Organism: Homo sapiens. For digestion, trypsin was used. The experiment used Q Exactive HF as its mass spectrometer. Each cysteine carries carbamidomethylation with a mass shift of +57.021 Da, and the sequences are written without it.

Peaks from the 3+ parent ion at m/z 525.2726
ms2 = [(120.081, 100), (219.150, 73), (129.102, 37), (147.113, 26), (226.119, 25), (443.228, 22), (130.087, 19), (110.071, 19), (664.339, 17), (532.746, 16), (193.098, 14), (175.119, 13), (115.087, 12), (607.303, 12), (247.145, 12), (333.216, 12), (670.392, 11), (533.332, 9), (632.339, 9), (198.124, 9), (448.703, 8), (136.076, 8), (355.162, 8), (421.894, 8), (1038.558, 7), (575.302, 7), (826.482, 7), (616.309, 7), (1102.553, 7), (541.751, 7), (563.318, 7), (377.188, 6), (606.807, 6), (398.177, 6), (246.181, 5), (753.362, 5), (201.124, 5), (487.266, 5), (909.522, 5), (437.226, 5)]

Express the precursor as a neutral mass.
Taking the proton mass 1.00728 off the m/z and then multiplying by 3 gives 1572.796 Da.

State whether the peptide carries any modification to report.
Yes, the peptide bears oxidation on M6.

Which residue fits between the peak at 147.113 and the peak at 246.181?
The gap comes to 99.068. The residue that fits is valine (V), residue mass 99.068.

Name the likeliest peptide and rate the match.
FVPQEM(ox)GVHTVSVK
Assignment confidence: near certain

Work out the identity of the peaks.
H immonium at 110.071 | F immonium at 120.081 | y1-H2O at 129.102 | y1-NH3 at 130.087 | y1 at 147.113 | internal PQ-CO at 198.124 | internal TV at 201.124 | a2 at 219.150 | internal PQ at 226.119 | y2 at 246.181 | b2 at 247.145 | y3 at 333.216 | internal PQE at 355.162 | y12+++ at 443.228 | y9++ at 487.266 | y5 at 533.332 | y11-H2O++ at 606.807 | y11-NH3++ at 607.303 | y12-CH4SO++ at 632.339 | y12++ at 664.339 | y6 at 670.392 | y8 at 826.482 | y9-CH4SO at 909.522 | y10-CH4SO at 1038.558 | y10 at 1102.553